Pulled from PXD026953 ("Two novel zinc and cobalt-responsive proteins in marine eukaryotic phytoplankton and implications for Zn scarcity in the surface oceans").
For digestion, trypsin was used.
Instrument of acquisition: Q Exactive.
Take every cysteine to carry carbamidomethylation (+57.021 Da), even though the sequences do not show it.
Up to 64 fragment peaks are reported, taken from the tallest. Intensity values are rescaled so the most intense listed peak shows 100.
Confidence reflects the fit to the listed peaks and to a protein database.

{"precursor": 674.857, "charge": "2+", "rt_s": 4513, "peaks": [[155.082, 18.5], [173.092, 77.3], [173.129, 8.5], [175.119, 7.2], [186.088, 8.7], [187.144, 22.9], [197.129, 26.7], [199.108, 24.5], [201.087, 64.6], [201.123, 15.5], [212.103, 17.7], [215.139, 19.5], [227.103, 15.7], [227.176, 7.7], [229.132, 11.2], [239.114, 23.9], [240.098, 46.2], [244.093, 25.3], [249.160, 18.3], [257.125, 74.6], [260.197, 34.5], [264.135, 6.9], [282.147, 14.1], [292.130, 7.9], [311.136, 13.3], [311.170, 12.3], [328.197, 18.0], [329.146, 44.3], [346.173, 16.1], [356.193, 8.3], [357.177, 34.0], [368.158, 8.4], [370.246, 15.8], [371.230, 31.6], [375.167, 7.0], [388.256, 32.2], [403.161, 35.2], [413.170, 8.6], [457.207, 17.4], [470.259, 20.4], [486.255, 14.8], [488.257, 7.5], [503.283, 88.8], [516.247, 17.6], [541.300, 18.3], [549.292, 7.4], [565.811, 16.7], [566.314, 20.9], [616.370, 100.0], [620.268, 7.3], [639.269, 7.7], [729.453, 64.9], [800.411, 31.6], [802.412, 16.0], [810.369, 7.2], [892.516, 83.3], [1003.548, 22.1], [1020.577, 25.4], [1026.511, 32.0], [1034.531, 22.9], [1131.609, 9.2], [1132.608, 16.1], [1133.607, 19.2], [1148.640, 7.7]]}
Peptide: AEQQYIIDQLK - confident, 99%
Calculated monoisotopic mass: 1347.7034 Da; Intensity explained: 56%; Cleavages seen: 8 of 10; Source protein: EF-hand domain-containing protein (THAPSDRAFT_2171, B8BTK8); Residues: 147-157; Neutral mass: 1347.699 Da; Residues the ladder does not order: A1-E2, L10-K11
What each peak is: 260.197 (y2), 388.256 (y3), 503.283 (y4), 616.370 (y5), 729.453 (y6), 892.516 (y7), 1020.577 (y8), 1148.640 (y9), 201.087 (b2), 329.146 (b3), 457.207 (b4), 620.268 (b5), 370.246 (y3-H2O), 371.230 (y3-NH3), 486.255 (y4-NH3), 1003.548 (y8-NH3), 1131.609 (y9-NH3), 565.811 (y9-H2O^2), 566.314 (y9-NH3^2), 311.136 (b3-H2O), 173.092 (a2), 227.176 (internal II), 244.093 (internal DQ), 264.135 (internal QY-CO), 292.130 (internal QY), 357.177 (internal IDQ), 470.259 (internal IIDQ)
Looks chimeric with: AGGAVPTTLQVPEPDAEVAAK/3 at m/z 674.35, with 186.088 (b3), 257.125 (b4), 356.193 (b5), 1026.511 (y10)